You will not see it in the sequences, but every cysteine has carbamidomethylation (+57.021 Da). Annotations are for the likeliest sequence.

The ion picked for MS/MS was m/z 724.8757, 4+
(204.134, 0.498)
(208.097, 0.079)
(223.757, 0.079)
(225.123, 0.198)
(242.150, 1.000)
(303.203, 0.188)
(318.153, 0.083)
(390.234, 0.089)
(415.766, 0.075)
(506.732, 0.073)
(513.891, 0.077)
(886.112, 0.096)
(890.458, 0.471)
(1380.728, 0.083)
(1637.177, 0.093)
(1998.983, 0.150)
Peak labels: 242.150 = b2+ | 204.134 = y2+ | 890.458 = y9+ | 225.123 = b2-NH3+ | 303.203 = y3+ | 390.234 = y4+
Suggested sequence: IQAGDRISVENGYINTFKGENSISVGK, probability 60%
Neutral mass: 2895.474 Da

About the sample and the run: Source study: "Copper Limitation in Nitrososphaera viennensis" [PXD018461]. The sample under study is from Nitrososphaera viennensis EN76. Sample details: strain: EN76; material: cells; treatment: copper limitation (TETA chelator); time: 13 days; extract: TRIzol protein extract. The proteins underwent trypsin digestion. The instrument used was Q Exactive Plus. Fragment m/z values are singly charged equivalents where a charge could be assigned, and as recorded otherwise.